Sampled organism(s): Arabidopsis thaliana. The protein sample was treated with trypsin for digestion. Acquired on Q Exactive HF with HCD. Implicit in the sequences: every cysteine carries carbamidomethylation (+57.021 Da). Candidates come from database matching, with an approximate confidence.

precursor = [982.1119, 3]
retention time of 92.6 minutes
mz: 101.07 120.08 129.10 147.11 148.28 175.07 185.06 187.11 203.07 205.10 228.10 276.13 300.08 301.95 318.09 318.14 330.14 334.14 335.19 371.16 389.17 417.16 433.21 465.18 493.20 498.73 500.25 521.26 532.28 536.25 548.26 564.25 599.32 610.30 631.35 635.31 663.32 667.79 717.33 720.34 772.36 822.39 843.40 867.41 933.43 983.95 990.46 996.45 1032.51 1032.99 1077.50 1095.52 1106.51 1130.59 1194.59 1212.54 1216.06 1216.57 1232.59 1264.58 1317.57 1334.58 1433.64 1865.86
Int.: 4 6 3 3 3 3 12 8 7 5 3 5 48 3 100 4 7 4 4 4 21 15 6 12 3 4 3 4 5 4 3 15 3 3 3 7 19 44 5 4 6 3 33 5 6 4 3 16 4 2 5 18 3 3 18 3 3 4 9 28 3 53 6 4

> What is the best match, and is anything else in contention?
DSDVPGYM[+15.9949]VVGFEVVPCSFAHNGESTK
Confidence: secure

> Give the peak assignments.
120.08 (immonium F) | 129.10 (y1-H2O+) | 147.11 (y1+) | 175.07 (a2+) | 185.06 (b2-H2O+) | 203.07 (b2+) | 205.10 (int. GF) | 300.08 (b3-H2O+) | 318.09 (b3+) | 334.14 (int. GFE) | 335.19 (y3+) | 389.17 (a4+) | 417.16 (b4+) | 433.21 (int. VGFE) | 465.18 (int. PGYM[+15.9949]) | 521.26 (y5+) | 564.25 (int. PGYM[+15.9949]V) | 663.32 (int. PGYM[+15.9949]VV) | 667.79 (y12++) | 717.33 (y13++) | 772.36 (y7+) | 843.40 (y8+) | 933.43 (y17++) | 990.46 (y9+) | 1032.51 (y19++) | 1077.50 (y10+) | 1212.54 (b22++) | 1216.06 (y22++) | 1216.57 (y22++ iso1) | 1232.59 (y23-CH4SO++) | 1264.58 (y23++) | 1317.57 (y12-NH3+) | 1334.58 (y12+) | 1433.64 (y13+) | 1865.86 (y17+)